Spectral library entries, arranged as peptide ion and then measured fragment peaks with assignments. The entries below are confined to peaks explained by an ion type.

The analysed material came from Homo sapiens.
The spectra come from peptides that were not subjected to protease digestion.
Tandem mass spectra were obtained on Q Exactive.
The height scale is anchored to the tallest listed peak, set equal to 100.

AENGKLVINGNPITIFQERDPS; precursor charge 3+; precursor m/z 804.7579
'120.079','5' (imm(F))
'173.092','4' (a2)
'183.149','10' (PI-CO internal)
'185.092','2' (y2-H2O)
'187.144','2' (IT-CO internal)
'201.087','5' (b2)
'203.103','6' (y2)
'211.144','4' (PI internal)
'213.087','2' (DP internal)
'215.138','2' (IT internal)
'286.115','3' (NGN internal)
'294.181','13' (PIT-H2O internal)
'312.191','5' (PIT internal)
'315.129','2' (b3)
'474.230','4' (y4)
'500.245','2' (b5)
'547.288','2' (b11-NH3^2)
'555.797','4' (b11^2)
'603.272','8' (y5)
'613.331','4' (b6)
'684.404','2' (a7)
'712.398','11' (b7)
'714.305','2' (y6-NH3)
'731.331','15' (y6)
'825.481','12' (b8)
'860.388','2' (y7-H2O)
'878.401','48' (y7)
'991.481','27' (y8)
'996.549','4' (b10)
'1074.517','3' (y9-H2O)
'1092.530','100' (y9)
'1110.589','53' (b11)
'1205.619','5' (y10)
'1302.664','22' (y11)
Conf.: 99%

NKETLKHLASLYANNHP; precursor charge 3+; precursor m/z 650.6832
'136.076','86' (imm(Y))
'226.119','29' (b2-NH3)
'235.119','14' (y2-H2O)
'243.145','28' (b2)
'354.173','13' (b3-H2O)
'355.162','8' (b3-NH3)
'372.188','19' (b3)
'417.730','11' (b7-NH3^2)
'482.781','13' (b8^2)
'552.254','25' (y5)
'561.823','15' (b10^2)
'715.321','45' (y6)
'783.911','16' (b14-NH3^2)
'792.424','14' (b14^2)
'828.407','21' (y7)
'854.446','33' (y15^2)
'915.432','56' (y8)
'986.462','100' (y9)
'1099.548','17' (y10)
'1236.620','18' (y11)
'1697.875','37' (b15)
Conf.: 99%